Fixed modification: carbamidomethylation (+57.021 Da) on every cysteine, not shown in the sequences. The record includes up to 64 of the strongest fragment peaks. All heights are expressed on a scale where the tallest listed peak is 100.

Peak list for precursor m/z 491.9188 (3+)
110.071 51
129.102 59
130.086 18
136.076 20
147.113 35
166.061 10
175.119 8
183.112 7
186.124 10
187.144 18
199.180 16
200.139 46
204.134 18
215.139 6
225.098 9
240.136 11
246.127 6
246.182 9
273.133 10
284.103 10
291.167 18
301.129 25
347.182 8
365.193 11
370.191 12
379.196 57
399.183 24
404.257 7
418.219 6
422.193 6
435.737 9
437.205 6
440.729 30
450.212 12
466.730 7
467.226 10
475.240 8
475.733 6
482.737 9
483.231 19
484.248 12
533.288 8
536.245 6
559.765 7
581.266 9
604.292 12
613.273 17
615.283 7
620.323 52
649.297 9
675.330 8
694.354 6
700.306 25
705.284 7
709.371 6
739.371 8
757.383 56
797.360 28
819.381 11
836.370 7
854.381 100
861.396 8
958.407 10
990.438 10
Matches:
* IIEKEDAAAEQEK | 0.90
Chemical formula: C62H104N16O25
Theoretical neutral mass: 1472.7359 Da
Share of listed intensity explained: 18%
Backbone bonds with an ion: 6 of 12
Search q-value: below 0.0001
Measured neutral mass: 1472.735 Da
Annotated peaks: 129.102 is y(1)-18, 147.113 is y(1), 130.086 is y(1)-17, 199.180 is a(2), 604.292 is y(5), 990.438 is y(9), 435.737 is b(8)^2, 675.330 is y(6), 861.396 is y(8), 615.283 is y(11)-18^2, 559.765 is y(10)^2, 422.193 is y(8)-18^2

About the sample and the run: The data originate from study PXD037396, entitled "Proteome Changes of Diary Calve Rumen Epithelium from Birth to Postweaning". This sample is of Bos taurus origin. Experimental condition: strain: Holstein; material: rumen epithelium. Enzymatic digestion was performed using trypsin. Tandem mass spectra were obtained on Q Exactive HF by means of HCD fragmentation.